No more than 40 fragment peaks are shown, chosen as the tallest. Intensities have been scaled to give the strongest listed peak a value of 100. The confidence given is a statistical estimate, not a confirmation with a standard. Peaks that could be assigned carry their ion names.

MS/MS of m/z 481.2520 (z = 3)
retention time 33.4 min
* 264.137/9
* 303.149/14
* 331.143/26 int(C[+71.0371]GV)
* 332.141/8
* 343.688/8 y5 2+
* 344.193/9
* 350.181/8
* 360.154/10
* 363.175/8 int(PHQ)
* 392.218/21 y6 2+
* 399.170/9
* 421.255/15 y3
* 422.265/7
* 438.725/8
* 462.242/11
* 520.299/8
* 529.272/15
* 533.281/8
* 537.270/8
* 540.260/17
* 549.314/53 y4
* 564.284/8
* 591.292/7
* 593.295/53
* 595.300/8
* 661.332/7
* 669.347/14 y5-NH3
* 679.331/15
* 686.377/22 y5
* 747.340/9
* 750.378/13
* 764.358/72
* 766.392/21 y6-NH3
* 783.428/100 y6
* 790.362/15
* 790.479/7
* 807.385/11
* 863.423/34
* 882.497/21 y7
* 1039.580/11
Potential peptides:
1) TQC[+71.0371]GVVPHQVFR	90%
Elemental formula: C63H100N20O17S; Calculated mass: 1440.7296 Da; Mass error: +3.2 ppm; Bonds covered: 5 of 11; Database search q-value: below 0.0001; Protein's organism: Homo sapiens; Order taken from the database: T1-V5, V10-R12

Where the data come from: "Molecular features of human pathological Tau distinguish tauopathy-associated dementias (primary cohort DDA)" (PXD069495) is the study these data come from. The biological material was derived from Homo sapiens. The sample: material: cerebral cortex; clinical group: chronic traumatic encephalopathy; extract: sarkosyl-insoluble fraction. The proteins had been digested by trypsin. Instrument for these spectra: timsTOF Pro.